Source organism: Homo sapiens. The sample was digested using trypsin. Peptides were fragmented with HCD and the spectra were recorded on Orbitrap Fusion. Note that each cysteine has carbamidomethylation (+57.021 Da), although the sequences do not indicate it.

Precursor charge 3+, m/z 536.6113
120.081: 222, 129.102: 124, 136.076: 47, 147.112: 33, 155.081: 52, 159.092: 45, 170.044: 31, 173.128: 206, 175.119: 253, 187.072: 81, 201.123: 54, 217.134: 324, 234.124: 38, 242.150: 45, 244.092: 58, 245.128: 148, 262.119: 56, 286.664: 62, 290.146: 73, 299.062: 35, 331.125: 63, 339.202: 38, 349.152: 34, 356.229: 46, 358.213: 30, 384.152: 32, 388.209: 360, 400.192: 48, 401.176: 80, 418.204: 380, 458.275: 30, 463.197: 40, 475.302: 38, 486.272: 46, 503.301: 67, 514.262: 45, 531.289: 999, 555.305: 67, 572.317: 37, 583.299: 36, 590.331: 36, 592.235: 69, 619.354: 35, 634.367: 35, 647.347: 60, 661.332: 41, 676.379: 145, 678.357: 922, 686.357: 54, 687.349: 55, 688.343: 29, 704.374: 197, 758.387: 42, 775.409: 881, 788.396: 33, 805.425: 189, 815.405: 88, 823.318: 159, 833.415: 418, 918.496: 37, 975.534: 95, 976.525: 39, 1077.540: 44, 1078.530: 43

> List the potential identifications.
KINFSGGEPFLQDR - 0.99

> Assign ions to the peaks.
F immonium at 120.08, y(1) at 175.12, int GE at 187.07, int PF-CO at 217.13, int NF-CO at 234.12, int LQ at 242.15, int QD at 244.09, int PF at 245.13, int NF at 262.12, b(5)-H2O(2+) at 286.66, y(2) at 290.15, int SGGE at 331.13, b(3)-NH3 at 339.20, int NFS at 349.15, b(3) at 356.23, int PFL at 358.21, y(6)(2+) at 388.21, y(3)-H2O at 400.19, y(3)-NH3 at 401.18, y(3) at 418.20, a(4) at 475.30, b(4)-NH3 at 486.27, b(4) at 503.30, y(4)-NH3 at 514.26, y(4) at 531.29, b(5)-H2O at 572.32, b(5) at 590.33, a(6) at 619.35, b(6) at 647.35, y(5)-NH3 at 661.33, a(7) at 676.38, y(5) at 678.36, b(7)-H2O at 686.36, b(7)-NH3 at 687.35, b(7) at 704.37, y(6)-NH3 at 758.39, y(6) at 775.41, a(8) at 805.43, b(8)-H2O at 815.41, b(8) at 833.42, b(10) at 1077.54

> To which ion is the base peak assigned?
mz=531.289; ion=y(4); description=the last 4 residues (LQDR), charge 1+